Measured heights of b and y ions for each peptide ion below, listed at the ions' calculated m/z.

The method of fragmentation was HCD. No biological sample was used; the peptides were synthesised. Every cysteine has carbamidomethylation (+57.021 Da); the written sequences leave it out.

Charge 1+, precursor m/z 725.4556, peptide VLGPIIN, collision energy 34
213.160 : 25 "b2"
246.145 : 41 "y2"
270.181 : 28 "b3"
367.234 : 57 "b4"
456.282 : 75 "y4"
480.318 : 100 "b5"
513.303 : 32 "y5"
593.402 : 38 "b6"
626.387 : 10 "y6"

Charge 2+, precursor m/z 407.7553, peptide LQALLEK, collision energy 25
147.113 : 5 "y1"
242.150 : 29 "b2"
276.155 : 9 "y2"
313.187 : 6 "b3"
351.213 : 3 "y6^2"
389.239 : 10 "y3"
426.271 : 2 "b4"
502.324 : 9 "y4"
573.361 : 100 "y5"
701.419 : 33 "y6"

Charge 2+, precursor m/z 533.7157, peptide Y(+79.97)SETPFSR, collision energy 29
175.119 : 12 "y1"
253.640 : 3 "y4^2"
331.069 : 24 "b2"
409.219 : 4 "y3"
460.112 : 4 "b3"
506.272 : 100 "y4"
561.159 : 11 "b4"
607.320 : 30 "y5"
736.362 : 22 "y6"
823.394 : 13 "y7"

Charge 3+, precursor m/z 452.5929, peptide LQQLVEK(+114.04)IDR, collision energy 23
175.119 : 14 "y1"
202.119 : 1 "y3^2"
242.150 : 83 "b2"
290.146 : 38 "y2"
323.188 : 34 "y4^2"
370.208 : 33 "b3"
387.709 : 50 "y5^2"
403.230 : 74 "y3"
437.243 : 48 "y6^2"
477.274 : 10 "b7^2"
483.293 : 51 "b4"
493.785 : 28 "y7^2"
533.816 : 1 "b8^2"
557.814 : 100 "y8^2"
582.361 : 27 "b5"
591.330 : 3 "b9^2"
621.844 : 52 "y9^2"
645.368 : 38 "y4"
711.404 : 10 "b6"
774.410 : 52 "y5"
873.479 : 18 "y6"
953.541 : 2 "b7"
986.563 : 3 "y7"

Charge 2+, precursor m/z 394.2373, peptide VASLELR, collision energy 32
171.113 : 27 "b2"
175.119 : 17 "y1"
258.145 : 3 "b3"
288.203 : 33 "y2"
417.246 : 16 "y3"
530.330 : 12 "y4"
617.362 : 100 "y5"
688.399 : 59 "y6"

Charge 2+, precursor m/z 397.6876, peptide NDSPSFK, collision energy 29
147.113 : 76 "y1"
230.077 : 39 "b2"
239.637 : 6 "y4^2"
294.181 : 69 "y2"
381.213 : 34 "y3"
478.266 : 100 "y4"
565.298 : 52 "y5"
680.325 : 37 "y6"

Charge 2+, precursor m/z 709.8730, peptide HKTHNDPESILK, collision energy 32
147.113 : 30 "y1"
260.197 : 42 "y2"
266.161 : 61 "b2"
367.209 : 12 "b3"
373.281 : 6 "y3"
415.699 : 6 "b7^2"
460.313 : 21 "y4"
480.220 : 10 "b8^2"
504.268 : 5 "b4"
523.736 : 42 "b9^2"
526.772 : 7 "y9^2"
577.296 : 7 "y10^2"
580.278 : 43 "b10^2"
618.311 : 6 "b5"
636.820 : 25 "b11^2"
641.344 : 27 "y11^2"
686.408 : 100 "y6"
733.338 : 62 "b6"
801.435 : 12 "y7"
915.478 : 17 "y8"
959.433 : 8 "b8"
1046.465 : 7 "b9"
1052.537 : 23 "y9"
1153.585 : 72 "y10"
1159.549 : 20 "b10"
1272.633 : 8 "b11"
1281.680 : 5 "y11"

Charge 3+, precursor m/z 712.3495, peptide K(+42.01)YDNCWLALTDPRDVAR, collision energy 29
175.119 : 4 "y1"
334.176 : 14 "b2"
345.224 : 8 "y3"
357.206 : 100 "y6^2"
449.203 : 10 "b3"
460.251 : 2 "y4"
465.244 : 4 "y8^2"
521.786 : 8 "y9^2"
557.304 : 22 "y10^2"
563.246 : 4 "b4"
613.846 : 17 "y11^2"
706.886 : 22 "y12^2"
713.405 : 38 "y6"
723.277 : 4 "b5"
786.901 : 17 "y13^2"
843.923 : 22 "y14^2"
901.436 : 75 "y15^2"
929.480 : 2 "y8"
982.968 : 28 "y16^2"
1422.636 : 2 "b11"

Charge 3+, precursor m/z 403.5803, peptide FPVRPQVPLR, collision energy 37
175.119 : 45 "y1"
193.132 : 6 "y3^2"
245.128 : 1 "b2"
288.203 : 6 "y2"
355.221 : 8 "y6^2"
385.256 : 44 "y3"
433.272 : 18 "y7^2"
482.806 : 82 "y8^2"
484.324 : 7 "y4"
531.333 : 100 "y9^2"
612.383 : 4 "y5"
709.436 : 56 "y6"
725.409 : 2 "b6"

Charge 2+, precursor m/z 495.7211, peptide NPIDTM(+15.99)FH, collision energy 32
156.077 : 100 "y1"
212.103 : 11 "b2"
276.118 : 4 "y4^2"
303.145 : 58 "y2"
325.187 : 20 "b3"
438.700 : 50 "y7^2"
450.181 : 30 "y3"
551.228 : 42 "y4"
666.255 : 100 "y5"
779.339 : 45 "y6"
876.392 : 6 "y7"

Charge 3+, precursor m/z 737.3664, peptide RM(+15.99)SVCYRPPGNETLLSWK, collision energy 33
147.113 : 100 "y1"
333.192 : 78 "y2"
420.224 : 60 "y3"
485.223 : 13 "b7^2"
490.244 : 9 "b4"
533.308 : 9 "y4"
610.787 : 7 "b10^2"
621.330 : 13 "y11^2"
650.275 : 9 "b5"
667.808 : 11 "b11^2"
732.330 : 42 "b12^2"
782.853 : 38 "b13^2"
839.395 : 53 "b14^2"
895.937 : 36 "b15^2"
910.462 : 7 "y15^2"
939.453 : 38 "b16^2"
1032.493 : 16 "b17^2"
1241.652 : 13 "y11"

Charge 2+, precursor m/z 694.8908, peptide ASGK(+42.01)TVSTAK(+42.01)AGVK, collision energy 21
147.113 : 10 "y1"
159.076 : 1 "b2"
246.181 : 3 "y2"
303.203 : 15 "y3"
374.240 : 15 "y4"
386.203 : 42 "b4"
487.251 : 19 "b5"
544.345 : 13 "y5"
586.320 : 30 "b6"
587.346 : 14 "y11^2"
615.382 : 14 "y6"
615.856 : 29 "y12^2"
659.372 : 9 "y13^2"
673.352 : 8 "b7"
716.430 : 19 "y7"
774.399 : 3 "b8"
803.462 : 100 "y8"
845.436 : 4 "b9"
902.531 : 47 "y9"
1003.578 : 79 "y10"
1015.542 : 7 "b10"
1086.579 : 7 "b11"
1143.600 : 3 "b12"
1230.705 : 1 "y12"
1242.669 : 8 "b13"